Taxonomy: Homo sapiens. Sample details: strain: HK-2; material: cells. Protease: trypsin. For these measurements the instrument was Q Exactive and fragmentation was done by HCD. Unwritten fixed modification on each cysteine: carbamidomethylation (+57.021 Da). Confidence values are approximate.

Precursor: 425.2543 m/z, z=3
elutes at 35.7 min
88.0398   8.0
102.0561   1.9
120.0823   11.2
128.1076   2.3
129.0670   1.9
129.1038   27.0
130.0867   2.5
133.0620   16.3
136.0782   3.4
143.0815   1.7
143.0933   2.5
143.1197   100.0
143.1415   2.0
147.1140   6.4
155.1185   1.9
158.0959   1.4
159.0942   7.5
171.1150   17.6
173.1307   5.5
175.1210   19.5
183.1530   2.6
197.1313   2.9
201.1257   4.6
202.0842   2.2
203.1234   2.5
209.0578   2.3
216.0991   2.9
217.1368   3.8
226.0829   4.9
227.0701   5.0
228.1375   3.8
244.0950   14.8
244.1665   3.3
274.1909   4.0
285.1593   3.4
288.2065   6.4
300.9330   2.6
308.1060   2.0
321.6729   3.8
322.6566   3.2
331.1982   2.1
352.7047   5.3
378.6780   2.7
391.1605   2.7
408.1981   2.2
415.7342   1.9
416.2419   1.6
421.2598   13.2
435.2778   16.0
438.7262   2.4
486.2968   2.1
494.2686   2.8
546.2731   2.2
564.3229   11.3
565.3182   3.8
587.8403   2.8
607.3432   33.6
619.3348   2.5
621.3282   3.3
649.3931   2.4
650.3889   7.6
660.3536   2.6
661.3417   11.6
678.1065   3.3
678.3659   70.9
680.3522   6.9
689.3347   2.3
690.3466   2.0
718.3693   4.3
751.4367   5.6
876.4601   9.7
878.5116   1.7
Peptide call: VGLKPVWYSPK
Conf.: 90%
Other candidates: none
Modifications: none
Chemical formula: C63H96N14O14
Calculated mass: 1272.7230 Da
Precursor mass error: +14.1 ppm
Share of listed intensity explained: 16%
Protein's organism: Homo sapiens
Measured neutral mass: 1272.741 Da
Peptide ends: one end was not made by the enzyme
Order not shown by the fragments: G2-K4, P5-V6
Ions assigned:
- y1, 147.11
- y2, 244.17
- y3, 331.20
- y4, 494.27
- y5, 680.35
- y7, 876.46
- y7²⁺, 438.73
- y10²⁺, 587.84
- b10²⁺, 564.32
- y1-NH3, 130.09
- a2, 129.10
- immonium Y, 136.08
- immonium W, 159.09